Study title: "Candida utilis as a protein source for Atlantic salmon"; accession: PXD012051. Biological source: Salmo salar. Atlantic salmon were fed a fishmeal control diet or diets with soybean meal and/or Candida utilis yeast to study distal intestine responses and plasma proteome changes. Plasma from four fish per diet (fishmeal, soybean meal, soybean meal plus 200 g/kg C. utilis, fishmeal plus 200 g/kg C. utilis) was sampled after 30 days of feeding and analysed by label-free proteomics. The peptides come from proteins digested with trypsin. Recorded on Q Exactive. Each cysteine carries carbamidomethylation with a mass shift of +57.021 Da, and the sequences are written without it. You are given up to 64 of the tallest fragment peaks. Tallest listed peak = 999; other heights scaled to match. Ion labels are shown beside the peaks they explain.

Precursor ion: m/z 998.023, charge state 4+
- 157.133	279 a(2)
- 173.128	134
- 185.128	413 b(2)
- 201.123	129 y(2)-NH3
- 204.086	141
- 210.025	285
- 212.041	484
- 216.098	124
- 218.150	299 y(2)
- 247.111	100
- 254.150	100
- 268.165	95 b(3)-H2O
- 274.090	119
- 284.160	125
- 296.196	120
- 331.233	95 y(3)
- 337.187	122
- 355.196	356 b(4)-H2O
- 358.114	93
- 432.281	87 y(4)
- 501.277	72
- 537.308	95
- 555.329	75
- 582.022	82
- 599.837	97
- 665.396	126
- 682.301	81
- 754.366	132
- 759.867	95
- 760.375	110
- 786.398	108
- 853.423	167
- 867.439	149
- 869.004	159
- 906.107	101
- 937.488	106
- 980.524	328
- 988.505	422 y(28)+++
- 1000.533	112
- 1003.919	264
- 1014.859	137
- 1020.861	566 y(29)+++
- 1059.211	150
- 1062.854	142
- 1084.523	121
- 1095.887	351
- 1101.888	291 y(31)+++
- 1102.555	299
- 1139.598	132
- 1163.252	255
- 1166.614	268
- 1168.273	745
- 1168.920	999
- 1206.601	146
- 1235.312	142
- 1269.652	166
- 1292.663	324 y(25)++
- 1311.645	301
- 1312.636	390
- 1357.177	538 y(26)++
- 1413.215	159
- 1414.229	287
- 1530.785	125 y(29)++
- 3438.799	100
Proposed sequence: LATSLSLENPHIEGN[Deamidated]HDSTISLNTDRLEAAVSVATIAK (outside chance, 20%); or LATSLSLENPHIEGNHDSTISLN[Deamidated]TDRLEAAVSVATIAK (outside chance, 15%)
Too few site-determining ions to place the modification firmly.
Measured neutral mass: 3988.063 Da